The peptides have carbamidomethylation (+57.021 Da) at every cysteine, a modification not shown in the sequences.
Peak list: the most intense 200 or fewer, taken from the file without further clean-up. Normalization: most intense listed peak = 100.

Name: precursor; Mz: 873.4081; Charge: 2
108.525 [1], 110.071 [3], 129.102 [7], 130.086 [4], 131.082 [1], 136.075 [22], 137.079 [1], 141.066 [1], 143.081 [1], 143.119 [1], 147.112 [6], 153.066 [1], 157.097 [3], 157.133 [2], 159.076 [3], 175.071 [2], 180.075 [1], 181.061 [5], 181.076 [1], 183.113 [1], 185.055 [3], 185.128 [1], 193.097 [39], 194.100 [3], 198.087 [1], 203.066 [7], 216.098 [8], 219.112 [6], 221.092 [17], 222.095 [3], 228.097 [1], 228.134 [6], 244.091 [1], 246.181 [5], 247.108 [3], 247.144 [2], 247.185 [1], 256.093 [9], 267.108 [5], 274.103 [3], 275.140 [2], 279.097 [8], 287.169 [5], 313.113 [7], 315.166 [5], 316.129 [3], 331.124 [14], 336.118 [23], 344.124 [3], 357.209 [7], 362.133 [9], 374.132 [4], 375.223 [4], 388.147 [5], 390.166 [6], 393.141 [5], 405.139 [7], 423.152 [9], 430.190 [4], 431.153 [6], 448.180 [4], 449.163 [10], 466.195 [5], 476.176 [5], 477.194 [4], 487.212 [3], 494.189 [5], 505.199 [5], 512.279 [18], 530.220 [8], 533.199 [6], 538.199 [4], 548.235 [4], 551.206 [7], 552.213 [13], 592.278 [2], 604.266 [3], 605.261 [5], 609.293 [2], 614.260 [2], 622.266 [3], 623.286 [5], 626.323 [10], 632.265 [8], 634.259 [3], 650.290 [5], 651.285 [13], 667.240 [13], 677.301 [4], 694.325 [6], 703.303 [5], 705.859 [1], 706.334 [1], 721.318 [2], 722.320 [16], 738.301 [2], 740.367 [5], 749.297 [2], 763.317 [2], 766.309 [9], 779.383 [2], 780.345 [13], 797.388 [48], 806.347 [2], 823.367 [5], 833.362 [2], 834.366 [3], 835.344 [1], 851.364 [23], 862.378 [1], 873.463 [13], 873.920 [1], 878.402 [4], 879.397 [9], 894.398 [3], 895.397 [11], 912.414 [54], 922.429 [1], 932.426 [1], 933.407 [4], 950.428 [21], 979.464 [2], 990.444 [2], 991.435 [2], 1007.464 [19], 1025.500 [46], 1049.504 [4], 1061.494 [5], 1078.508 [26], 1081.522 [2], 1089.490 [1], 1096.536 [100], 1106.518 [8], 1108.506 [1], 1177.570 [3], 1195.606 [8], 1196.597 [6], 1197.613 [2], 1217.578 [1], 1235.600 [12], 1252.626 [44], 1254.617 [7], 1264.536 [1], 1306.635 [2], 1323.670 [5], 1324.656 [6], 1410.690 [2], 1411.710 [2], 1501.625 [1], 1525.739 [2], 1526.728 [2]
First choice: GYDSAGVAIDGNNHEVK
How sure: 99%
Matched intensity: 60%
Bond coverage: 15 of 16
Neutral mass: 1744.802 Da
Labelled peaks: 110.071 [imm H], 129.102 [y1-H2O], 130.086 [y1-NH3], 131.082 [SA-CO internal], 136.075 [imm Y], 137.079 [imm Y isotope], 141.066 [SA-H2O internal], 147.112 [y1], 157.097 [GV internal], 157.133 [AI-CO internal], 159.076 [SA internal], 175.071 [DS-CO internal], 185.055 [DS-H2O internal], 185.128 [AI internal], 193.097 [a2], 194.100 [a2 isotope], 198.087 [SAG-H2O internal], 203.066 [DS internal], 216.098 [SAG internal], 221.092 [b2], 222.095 [b2 isotope], 228.134 [AGV internal], 246.181 [y2], 247.185 [y2 isotope], 256.093 [DSA-H2O internal], 267.108 [HE internal], 274.103 [DSA internal], 279.097 [YD internal], 315.166 [SAGV internal], 331.124 [DSAG internal], 336.118 [b3], 357.209 [y3-H2O], 375.223 [y3], 405.139 [b4-H2O], 423.152 [b4], 466.195 [a5], 476.176 [b5-H2O], 494.189 [b5], 512.279 [y4], 533.199 [b6-H2O], 551.206 [b6], 609.293 [y5-NH3], 626.323 [y5], 632.265 [b7-H2O], 703.303 [b8-H2O], 721.318 [b8], 740.367 [y6], 779.383 [y7-H2O], 797.388 [y7], 894.398 [y8-H2O], 895.397 [y8-NH3], 912.414 [y8], 1025.500 [y9], 1096.536 [y10], 1195.606 [y11], 1235.600 [y12-NH3], 1252.626 [y12], 1306.635 [y13-NH3], 1323.670 [y13], 1410.690 [y14]

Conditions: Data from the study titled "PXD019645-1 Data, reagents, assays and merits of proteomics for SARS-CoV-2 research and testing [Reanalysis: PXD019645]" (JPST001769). Proteins were digested with trypsin. Instrument used: Orbitrap Fusion Lumos.